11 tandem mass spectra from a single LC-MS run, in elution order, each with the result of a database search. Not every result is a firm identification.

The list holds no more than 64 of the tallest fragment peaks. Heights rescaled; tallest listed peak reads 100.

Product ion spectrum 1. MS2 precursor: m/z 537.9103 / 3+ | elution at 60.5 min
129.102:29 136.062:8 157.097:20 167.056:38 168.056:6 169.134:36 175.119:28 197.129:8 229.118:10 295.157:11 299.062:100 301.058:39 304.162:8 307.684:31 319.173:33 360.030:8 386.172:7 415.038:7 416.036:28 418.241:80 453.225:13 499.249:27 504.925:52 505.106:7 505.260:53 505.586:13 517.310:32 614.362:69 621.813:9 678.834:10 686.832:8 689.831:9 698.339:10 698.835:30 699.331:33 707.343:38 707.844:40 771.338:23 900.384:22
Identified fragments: y1 175.119, y3 319.173, y4 418.241, y5 517.310, y6 614.362, y6(2+) 307.684, b7-H3PO4 771.338, b7-H3PO4(2+) 386.172, b8-H3PO4 900.384
Proposed sequence: S[+79.9663]RQNTSDEPVVGSR (very weak); else SRQNTS[+79.9663]DEPVVGSR (very weak); else SRQNT[+79.9663]SDEPVVGSR (very weak)
Positional isomers that this scan does not fully resolve.

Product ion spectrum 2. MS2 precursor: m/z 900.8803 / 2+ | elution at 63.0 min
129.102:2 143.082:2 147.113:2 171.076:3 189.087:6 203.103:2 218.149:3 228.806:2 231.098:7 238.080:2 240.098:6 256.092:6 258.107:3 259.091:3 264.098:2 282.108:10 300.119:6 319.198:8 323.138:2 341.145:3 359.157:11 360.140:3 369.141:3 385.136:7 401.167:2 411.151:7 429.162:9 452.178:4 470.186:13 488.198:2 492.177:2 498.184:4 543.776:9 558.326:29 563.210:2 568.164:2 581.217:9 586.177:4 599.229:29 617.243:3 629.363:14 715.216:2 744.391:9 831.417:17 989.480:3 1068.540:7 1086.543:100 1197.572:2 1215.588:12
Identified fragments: y1 147.113, y2 218.149, y3 319.198, y6 558.326, y7 629.363, y8 744.391, y9 831.417, y11 989.480, y12 1086.543, y12(2+) 543.776, y13 1215.588, b2 189.087, b5 586.177, b6 715.216, y1-H2O 129.102, y12-H2O 1068.540, y13-H2O 1197.572, b2-H2O 171.076, b3-H3PO4 258.107, b4-H3PO4 359.157, b5-H3PO4 488.198, b5-H2O 568.164, b6-H3PO4 617.243, int. AA 143.082, int. TE-CO 203.103, int. TE 231.098, int. EE 259.091, int. TEE 360.140
Proposed sequence: TSS[+79.9663]TEEPSASDAPAATAK (moderate); else TSST[+79.9663]EEPSASDAPAATAK (very weak); else TS[+79.9663]STEEPSASDAPAATAK (very weak)
Positional isomers that this scan does not fully resolve.

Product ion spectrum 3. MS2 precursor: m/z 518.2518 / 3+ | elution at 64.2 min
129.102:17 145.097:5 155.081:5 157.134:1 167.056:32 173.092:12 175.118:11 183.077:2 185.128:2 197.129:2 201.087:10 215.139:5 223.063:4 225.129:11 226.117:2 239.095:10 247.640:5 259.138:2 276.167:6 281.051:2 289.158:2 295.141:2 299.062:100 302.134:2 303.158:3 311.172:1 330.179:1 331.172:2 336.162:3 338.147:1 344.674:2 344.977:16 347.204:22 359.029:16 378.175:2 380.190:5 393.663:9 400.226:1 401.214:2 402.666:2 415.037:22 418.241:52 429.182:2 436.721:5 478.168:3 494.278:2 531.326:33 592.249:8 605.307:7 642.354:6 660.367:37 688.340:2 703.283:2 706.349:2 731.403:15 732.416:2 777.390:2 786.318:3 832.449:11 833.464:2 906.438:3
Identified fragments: y1 175.118, y2 276.167, y3 347.204, y4 418.241, y5 531.326, y6 660.367, y7 731.403, y8 832.449, b2 201.087, y2-NH3 259.138, y3-NH3 330.179, y4-H2O 400.226, y4-NH3 401.214, y6-H2O 642.354, b2-H2O 183.077, b3-H2O 311.172, b4-H2O 478.168, b6-H2O 703.283, b7-H2O(2+) 402.666, a2 173.092, int. IA-CO 157.134, int. IA 185.128, int. PQ 226.117, int. TAE 302.134
Proposed sequence: EAKS[+79.9663]PQTAEIAATR (very strong)
Chemical formula: C61H106N19O26P; Mass error: +2.7 ppm; Bond coverage: 9 of 13

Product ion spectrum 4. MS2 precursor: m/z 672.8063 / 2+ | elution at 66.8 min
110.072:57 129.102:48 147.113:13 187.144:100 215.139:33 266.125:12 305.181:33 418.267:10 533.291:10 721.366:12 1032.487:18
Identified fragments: y1 147.113, y3 305.181, y4 418.267, y5 533.291, y7 721.366, b2 215.139, y1-H2O 129.102, y10-H3PO4 1032.487, a2 187.144
Proposed sequence: TLNQS[+79.9663]STDLSAK (moderate); else TLNQSS[+79.9663]TDLSAK (very weak)
Positional isomers that this scan does not fully resolve.

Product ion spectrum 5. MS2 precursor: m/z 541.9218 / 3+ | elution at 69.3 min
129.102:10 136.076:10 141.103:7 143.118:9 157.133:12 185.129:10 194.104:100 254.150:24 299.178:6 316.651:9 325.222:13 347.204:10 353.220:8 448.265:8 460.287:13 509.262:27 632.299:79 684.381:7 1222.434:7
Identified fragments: y3 347.204, y4 460.287, y5(2+) 299.178, y6 684.381, precursor-H3PO4(3+) 509.262
Proposed sequence: S[+79.9663]TDRETAVSHLTAR (weak); else STDRET[+79.9663]AVSHLTAR (very weak); else ST[+79.9663]DRETAVSHLTAR (very weak)
Positional isomers that this scan does not fully resolve.

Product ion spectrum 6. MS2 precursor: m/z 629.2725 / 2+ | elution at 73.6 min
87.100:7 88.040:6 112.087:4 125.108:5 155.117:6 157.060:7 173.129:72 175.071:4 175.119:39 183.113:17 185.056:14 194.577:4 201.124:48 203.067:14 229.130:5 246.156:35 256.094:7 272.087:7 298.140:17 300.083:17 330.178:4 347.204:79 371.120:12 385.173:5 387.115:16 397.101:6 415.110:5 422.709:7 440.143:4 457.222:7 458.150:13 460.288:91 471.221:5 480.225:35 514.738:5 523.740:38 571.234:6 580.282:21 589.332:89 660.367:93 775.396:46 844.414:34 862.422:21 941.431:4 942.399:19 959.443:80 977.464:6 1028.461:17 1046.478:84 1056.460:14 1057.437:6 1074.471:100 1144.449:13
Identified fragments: y1 175.119, y2 246.156, y3 347.204, y4 460.288, y5 589.332, y6 660.367, y7 775.396, y8 942.399, y10 1144.449, b2 201.124, y2-NH3 229.130, y3-NH3 330.178, y8-H3PO4 844.414, y8-H3PO4(2+) 422.709, y9-H3PO4 959.443, y9-H3PO4(2+) 480.225, y10-H3PO4 1046.478, y10-H3PO4(2+) 523.740, b2-H2O 183.113, b3-H2O 298.140, b4-H3PO4 385.173, b6-H3PO4 571.234, a2 173.129, precursor-H3PO4(2+) 580.282, int. SD-CO 175.071, int. SD-H2O 185.056, int. SD 203.067, imm. D 88.040, imm. R-NH3 112.087
Proposed sequence: LSDS[+79.9663]DAELTAR (very strong)
Chemical formula: C47H81N14O24P; Mass error: +1.5 ppm; Bond coverage: 10 of 10

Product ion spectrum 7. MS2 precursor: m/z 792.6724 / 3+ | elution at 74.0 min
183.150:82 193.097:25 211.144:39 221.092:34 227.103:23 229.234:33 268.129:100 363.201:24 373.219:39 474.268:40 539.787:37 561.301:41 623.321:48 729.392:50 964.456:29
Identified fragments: no ion series assigned
Proposed sequence: unidentified

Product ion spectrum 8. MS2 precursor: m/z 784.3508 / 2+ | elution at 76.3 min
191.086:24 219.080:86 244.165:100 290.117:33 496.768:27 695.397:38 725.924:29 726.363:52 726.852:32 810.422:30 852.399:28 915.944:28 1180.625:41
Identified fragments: y7 695.397, y8 810.422, b2 219.080, b3 290.117, y10-H3PO4(2+) 496.768, y12-H3PO4 1180.625, a2 191.086
Proposed sequence: M[+15.9949]AASTS[+79.9663]IDHLAGAAR (weak); else M[+15.9949]AAST[+79.9663]SIDHLAGAAR (very weak); else M[+15.9949]AAS[+79.9663]TSIDHLAGAAR (very weak)
Positional isomers that this scan does not fully resolve.

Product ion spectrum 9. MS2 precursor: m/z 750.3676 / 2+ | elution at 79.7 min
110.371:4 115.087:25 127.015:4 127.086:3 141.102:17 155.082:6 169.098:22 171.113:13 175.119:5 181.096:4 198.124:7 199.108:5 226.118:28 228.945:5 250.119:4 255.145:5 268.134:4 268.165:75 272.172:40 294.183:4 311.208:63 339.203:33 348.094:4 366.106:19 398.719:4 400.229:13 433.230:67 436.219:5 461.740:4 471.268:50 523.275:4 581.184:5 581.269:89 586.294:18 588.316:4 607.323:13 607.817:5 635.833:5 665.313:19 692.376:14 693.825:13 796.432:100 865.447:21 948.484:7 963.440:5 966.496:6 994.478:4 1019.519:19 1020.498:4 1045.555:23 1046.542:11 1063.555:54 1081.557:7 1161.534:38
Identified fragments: y1 175.119, y2 272.172, y3 400.229, y4 471.268, y5 586.294, y7 796.432, y7(2+) 398.719, y10 1161.534, y10(2+) 581.269, y12(2+) 665.313, y13(2+) 693.825, b2 171.113, b3 268.165, b4 339.203, y2-NH3 255.145, y8-H3PO4 865.447, y8-H3PO4(2+) 433.230, y9-H3PO4 966.496, y10-H3PO4 1063.555, a4 311.208, int. GP-CO 127.086, int. PA-CO 141.102, int. GP 155.082, int. PA 169.098, int. PT-H2O 181.096, int. QP-CO 198.124, int. PT 199.108, int. QP 226.118, int. PTS[+79.9663]-H2O 348.094, int. PTS[+79.9663] 366.106
Proposed sequence: LGPAPTS[+79.9663]PIDAQPR (very strong)
Chemical formula: C62H103N18O23P; Mass error: +1.7 ppm; Bond coverage: 10 of 13

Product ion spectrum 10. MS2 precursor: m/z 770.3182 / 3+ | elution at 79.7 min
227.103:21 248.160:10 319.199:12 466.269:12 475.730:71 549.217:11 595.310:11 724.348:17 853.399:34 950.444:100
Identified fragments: y2 248.160, y3 319.199, y4 466.269, y5 595.310, y6 724.348, y7 853.399, y8 950.444, y8(2+) 475.730, b10-H2O(2+) 549.217, int. EP 227.103
Proposed sequence: S[+79.9663]STDLNKSSDDEPEEEFATK (very weak); else SSTDLNKSS[+79.9663]DDEPEEEFATK (very weak); else SSTDLNKS[+79.9663]SDDEPEEEFATK (very weak); else SS[+79.9663]TDLNKSSDDEPEEEFATK (very weak)
Positional isomers that this scan does not fully resolve.

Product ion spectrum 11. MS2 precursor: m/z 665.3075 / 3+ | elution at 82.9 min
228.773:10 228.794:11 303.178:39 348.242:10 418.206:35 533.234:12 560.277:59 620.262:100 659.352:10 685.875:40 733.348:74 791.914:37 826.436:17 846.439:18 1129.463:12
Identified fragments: y3 303.178, y4 418.206, y5 533.234, y6 620.262, y7 733.348, y8 846.439, y13(2+) 685.875, y15(2+) 791.914, b10-H2O 1129.463
Proposed sequence: ENS[+79.9663]PDARPTVIISDDAGR isolated at M+1 (strong)
Chemical formula: C78H130N25O34P; Bond coverage: 8 of 17

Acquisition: The sample is from Caenorhabditis elegans. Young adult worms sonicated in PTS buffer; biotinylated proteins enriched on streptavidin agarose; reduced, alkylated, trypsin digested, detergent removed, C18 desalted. The sample: material: whole animals, neuronal proteins labelled by TurboID; genotype: pkc-1(nj3) loss of function; pan-neuronal TurboID; time: young adult; extract: streptavidin-enriched proteins, phosphopeptides. Protease: trypsin. How were the spectra acquired? On Q Exactive HF, using HCD.